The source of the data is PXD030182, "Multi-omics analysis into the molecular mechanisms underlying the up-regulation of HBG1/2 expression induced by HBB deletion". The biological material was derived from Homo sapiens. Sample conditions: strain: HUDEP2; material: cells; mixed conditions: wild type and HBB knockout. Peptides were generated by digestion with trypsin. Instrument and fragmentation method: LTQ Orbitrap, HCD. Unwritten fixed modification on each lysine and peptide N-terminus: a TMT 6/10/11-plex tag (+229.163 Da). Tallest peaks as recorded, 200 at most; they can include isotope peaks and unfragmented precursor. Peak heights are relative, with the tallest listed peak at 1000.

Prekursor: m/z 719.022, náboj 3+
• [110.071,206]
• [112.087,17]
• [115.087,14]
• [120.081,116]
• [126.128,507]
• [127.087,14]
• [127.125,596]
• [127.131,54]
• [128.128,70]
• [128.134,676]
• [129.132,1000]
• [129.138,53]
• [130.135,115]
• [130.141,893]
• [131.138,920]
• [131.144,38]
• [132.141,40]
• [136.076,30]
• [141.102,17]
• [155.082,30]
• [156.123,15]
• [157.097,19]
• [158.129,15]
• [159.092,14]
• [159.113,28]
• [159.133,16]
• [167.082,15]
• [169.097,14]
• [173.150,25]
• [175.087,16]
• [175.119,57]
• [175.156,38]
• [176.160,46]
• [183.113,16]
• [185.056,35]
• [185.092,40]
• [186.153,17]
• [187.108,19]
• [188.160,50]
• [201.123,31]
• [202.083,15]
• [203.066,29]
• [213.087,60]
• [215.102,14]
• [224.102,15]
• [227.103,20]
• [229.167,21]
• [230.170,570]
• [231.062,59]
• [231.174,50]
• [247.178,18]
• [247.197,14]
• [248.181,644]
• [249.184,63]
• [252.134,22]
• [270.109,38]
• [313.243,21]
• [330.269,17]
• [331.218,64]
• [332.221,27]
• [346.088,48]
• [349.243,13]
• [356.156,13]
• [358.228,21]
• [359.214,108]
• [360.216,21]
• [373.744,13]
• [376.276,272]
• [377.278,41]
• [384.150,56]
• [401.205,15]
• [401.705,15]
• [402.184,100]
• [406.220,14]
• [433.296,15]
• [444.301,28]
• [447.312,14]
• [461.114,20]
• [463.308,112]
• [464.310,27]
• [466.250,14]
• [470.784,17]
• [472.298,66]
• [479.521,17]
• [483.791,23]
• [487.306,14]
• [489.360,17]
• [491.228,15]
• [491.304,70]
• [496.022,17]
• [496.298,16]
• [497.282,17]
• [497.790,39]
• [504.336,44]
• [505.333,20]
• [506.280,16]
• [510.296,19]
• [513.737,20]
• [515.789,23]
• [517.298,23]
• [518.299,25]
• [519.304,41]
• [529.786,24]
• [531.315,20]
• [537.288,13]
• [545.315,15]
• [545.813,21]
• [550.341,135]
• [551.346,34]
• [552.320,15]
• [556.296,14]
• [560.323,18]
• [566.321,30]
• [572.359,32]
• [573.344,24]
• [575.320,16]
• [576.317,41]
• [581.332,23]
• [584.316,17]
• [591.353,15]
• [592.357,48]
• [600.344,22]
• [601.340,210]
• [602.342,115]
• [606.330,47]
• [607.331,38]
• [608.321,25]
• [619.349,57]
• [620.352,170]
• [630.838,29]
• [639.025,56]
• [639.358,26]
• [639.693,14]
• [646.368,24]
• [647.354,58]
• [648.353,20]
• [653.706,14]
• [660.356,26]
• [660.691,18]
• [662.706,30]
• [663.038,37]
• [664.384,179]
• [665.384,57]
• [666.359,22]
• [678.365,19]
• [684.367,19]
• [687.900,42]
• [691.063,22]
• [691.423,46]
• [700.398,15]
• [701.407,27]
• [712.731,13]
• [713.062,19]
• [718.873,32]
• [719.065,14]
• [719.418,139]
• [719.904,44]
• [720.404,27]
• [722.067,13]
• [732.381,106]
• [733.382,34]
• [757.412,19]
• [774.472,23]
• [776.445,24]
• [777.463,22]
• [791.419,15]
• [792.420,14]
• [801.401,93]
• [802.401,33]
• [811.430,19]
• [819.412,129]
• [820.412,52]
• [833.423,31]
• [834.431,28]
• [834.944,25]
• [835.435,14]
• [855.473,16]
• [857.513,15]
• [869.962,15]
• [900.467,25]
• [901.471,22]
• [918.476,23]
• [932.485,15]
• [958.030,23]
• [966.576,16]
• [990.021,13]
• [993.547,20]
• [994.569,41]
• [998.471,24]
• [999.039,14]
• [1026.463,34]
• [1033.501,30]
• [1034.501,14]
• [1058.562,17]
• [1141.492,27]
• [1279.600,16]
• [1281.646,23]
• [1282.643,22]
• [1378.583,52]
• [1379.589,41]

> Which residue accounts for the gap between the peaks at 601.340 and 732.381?
A gap of 131.041 fits methionine (M), residue mass 131.040.

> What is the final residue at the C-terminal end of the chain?
Lysine, symbol K.

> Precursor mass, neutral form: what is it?
2154.044 Da. Working: subtract the proton mass 1.00728 from the m/z, then multiply by 3.

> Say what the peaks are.
m/z 126.13: tag reporter
m/z 127.13: tag reporter
m/z 127.13: tag reporter
m/z 128.13: tag reporter
m/z 128.13: tag reporter
m/z 129.13: tag reporter
m/z 129.14: tag reporter
m/z 130.14: tag reporter
m/z 130.14: tag reporter
m/z 131.14: tag reporter
m/z 131.14: tag reporter
m/z 132.14: tag reporter isotope
m/z 230.17: intact tag
m/z 231.17: intact tag isotope
m/z 331.22: a1+
m/z 332.22: a1+ isotope
m/z 346.09: internal DDD
m/z 359.21: b1+
m/z 360.22: b1+ isotope
m/z 376.28: y1+
m/z 377.28: y1+ isotope
m/z 444.30: a2+
m/z 461.11: internal DDDD
m/z 463.31: y2+
m/z 464.31: y2+ isotope
m/z 472.30: b2+
m/z 550.34: y3+
m/z 551.35: y3+ isotope
m/z 573.34: a3+
m/z 601.34: b3+
m/z 602.34: b3+ isotope
m/z 646.37: y4-H2O+
m/z 647.35: y4-NH3+
m/z 648.35: y4-NH3+ isotope
m/z 664.38: y4+
m/z 665.38: y4+ isotope
m/z 732.38: b4+
m/z 733.38: b4+ isotope
m/z 777.46: y5+
m/z 791.42: a5+
m/z 792.42: a5+ isotope
m/z 801.40: b5-H2O+
m/z 802.40: b5-H2O+ isotope
m/z 819.41: b5+
m/z 820.41: b5+ isotope
m/z 900.47: b6-H2O+
m/z 901.47: b6-H2O+ isotope
m/z 918.48: b6+
m/z 1033.50: b7+
m/z 1034.50: b7+ isotope
m/z 1378.58: b10+
m/z 1379.59: b10+ isotope

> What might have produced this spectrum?
EIEMSVDDDDINSSK [99%]

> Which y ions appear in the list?
y1, y2, y3, y4 and y5.

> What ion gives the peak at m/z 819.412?
Assignment for m/z 819.412: b5+, i.e. the first 5 residues (EIEMS), charge 1+.